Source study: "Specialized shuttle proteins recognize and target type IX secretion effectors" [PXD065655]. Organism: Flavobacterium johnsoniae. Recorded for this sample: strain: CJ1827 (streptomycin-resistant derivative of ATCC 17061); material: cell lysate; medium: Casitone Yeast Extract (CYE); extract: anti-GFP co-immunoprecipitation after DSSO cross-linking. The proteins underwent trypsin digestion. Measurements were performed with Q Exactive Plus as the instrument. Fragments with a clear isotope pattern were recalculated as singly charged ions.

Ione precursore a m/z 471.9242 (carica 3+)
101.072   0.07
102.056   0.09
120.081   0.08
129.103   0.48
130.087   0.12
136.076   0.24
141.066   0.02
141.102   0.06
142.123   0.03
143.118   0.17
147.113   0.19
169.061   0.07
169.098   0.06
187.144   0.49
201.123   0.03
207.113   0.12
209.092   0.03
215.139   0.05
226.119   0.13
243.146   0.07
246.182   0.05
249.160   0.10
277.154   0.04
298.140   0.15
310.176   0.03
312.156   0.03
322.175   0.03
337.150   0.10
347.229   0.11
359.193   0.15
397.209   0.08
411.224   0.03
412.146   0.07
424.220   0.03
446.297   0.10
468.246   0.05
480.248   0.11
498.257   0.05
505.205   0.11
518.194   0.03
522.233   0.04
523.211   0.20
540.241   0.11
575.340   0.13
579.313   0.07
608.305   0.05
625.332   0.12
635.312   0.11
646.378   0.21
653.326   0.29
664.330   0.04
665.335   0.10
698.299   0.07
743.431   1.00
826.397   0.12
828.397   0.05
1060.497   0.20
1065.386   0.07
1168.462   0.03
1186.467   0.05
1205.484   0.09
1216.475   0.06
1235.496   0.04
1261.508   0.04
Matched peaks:
* 743.431 = y7
* 129.103 = y1-H2O
* 653.326 = b6-H2O
* 646.378 = y6
* 147.113 = y1
* 298.140 = int(PAE)
* 575.340 = y5
* 130.087 = y1-NH3
* 625.332 = b12-H2O++
* 540.241 = b5-H2O
* 347.229 = y3
* 446.297 = y4
* 102.056 = a1
* 397.209 = int(PAEV)
* 169.061 = b2-H2O
* 412.146 = b4-H2O
* 246.182 = y2
* 215.139 = y4-NH3++
* 498.257 = int(PAEVT)
* 411.224 = int(IPAE)
Ranked matches:
#1 EGENKIPAEVTVK	very high
Calculated monoisotopic mass: 1412.7511 Da | Bond coverage: 7 of 12 | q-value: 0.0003 | From protein: alpha-L-fucosidase (Fjoh_2040, A5FIA5) | Location: 427-439 | Order not fixed by the main ion series: E1-I6